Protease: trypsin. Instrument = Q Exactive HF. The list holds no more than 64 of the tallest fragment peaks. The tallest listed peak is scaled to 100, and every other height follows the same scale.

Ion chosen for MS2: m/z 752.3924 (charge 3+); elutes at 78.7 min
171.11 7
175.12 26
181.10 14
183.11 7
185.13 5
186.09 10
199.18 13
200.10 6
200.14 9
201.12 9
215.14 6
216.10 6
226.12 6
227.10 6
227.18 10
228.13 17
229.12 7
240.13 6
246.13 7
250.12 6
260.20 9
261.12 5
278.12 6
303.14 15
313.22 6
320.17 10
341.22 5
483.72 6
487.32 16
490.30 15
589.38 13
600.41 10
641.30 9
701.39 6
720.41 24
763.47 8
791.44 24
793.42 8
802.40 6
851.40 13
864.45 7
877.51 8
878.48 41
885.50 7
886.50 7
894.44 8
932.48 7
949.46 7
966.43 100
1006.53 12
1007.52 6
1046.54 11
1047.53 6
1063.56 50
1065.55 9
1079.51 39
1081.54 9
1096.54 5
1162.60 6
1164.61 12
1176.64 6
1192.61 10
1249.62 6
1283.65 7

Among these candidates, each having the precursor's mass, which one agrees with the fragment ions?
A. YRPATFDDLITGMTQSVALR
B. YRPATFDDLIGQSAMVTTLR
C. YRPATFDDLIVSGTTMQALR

Best fit: B

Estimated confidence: 90%
Interpreted peaks: 966.43 b8, 1063.56 y10, 878.48 y8, 1079.51 b9, 175.12 y1, 720.41 y6, 791.44 y7, 303.14 b2-NH3, 490.30 y4, 199.18 internal LI-CO, 851.40 b7, 1164.61 a10, 1006.53 y9, 1046.54 y19++, 320.17 b2, 1192.61 b10, 227.18 internal LI, 186.09 internal GQ, 201.12 internal VT, 229.12 internal DL, 183.11 internal VT-H2O, 171.11 internal IG, 1176.64 y11, 216.10 internal QS, 483.72 b8++, 1249.62 b11, 215.14 internal TL